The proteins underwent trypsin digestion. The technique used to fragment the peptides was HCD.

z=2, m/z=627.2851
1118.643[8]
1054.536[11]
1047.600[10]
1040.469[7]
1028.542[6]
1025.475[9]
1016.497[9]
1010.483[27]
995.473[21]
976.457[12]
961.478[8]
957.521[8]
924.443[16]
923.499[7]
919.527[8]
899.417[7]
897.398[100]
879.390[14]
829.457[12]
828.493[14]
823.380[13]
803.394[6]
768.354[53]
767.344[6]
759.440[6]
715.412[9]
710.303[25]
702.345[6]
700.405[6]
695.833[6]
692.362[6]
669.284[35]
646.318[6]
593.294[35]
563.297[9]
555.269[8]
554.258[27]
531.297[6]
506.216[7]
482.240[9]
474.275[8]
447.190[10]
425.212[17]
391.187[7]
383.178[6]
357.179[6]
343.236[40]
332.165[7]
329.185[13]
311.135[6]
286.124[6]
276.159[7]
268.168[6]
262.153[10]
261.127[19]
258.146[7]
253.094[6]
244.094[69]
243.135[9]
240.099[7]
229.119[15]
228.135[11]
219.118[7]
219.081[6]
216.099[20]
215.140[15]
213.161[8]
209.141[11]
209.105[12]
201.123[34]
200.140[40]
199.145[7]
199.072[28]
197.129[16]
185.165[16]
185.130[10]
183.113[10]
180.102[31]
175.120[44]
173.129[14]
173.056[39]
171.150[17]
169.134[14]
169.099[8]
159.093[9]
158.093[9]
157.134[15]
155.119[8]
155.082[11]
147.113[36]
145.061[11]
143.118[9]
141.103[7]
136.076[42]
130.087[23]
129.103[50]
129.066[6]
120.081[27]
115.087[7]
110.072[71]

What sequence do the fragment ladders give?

The uncharged mass of the precursor at m/z 627.2851 (2+) is 1252.556 Da.

Reading from the C-terminal end, the y series starts at water plus a proton (19.018):
y1 175.120: +156.102 = R
y2 262.153: +87.033 = S
y3 425.212: +163.059 = Y
y4 554.258: +129.046 = E
y5 669.284: +115.026 = D
y6 768.354: +99.070 = V
y7 897.398: +129.044 = E
y8 1010.483: +113.085 = L/I
Difference between MH+ and the last y ion: 243.08 = a gap that could be D + Q, or E + N

b series, N-terminal residue first, counted from a proton (1.007):
b2 173.056: +172.049 = a gap that could be D + G
b3 244.094: +71.038 = A
b4 357.179: +113.085 = L/I

These steps get as far as [gap 172.049]ALEVDEYSR, leaving the gaps open. Read L as L or I.

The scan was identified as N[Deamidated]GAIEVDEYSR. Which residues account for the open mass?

Gap 172.049 -> N[Deamidated]G (172.048)
Whole peptide: calculated 1252.557 Da, measured 1252.556.

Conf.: almost certain
Annotated peaks:
175.120: y1
262.153: y2
425.212: y3
554.258: y4
669.284: y5
768.354: y6
897.398: y7
1010.483: y8
173.056: b2
244.094: b3
357.179: b4
158.093: y1-17
879.390: y7-18
145.061: a2
216.099: a3
329.185: a4
136.076: imm. Y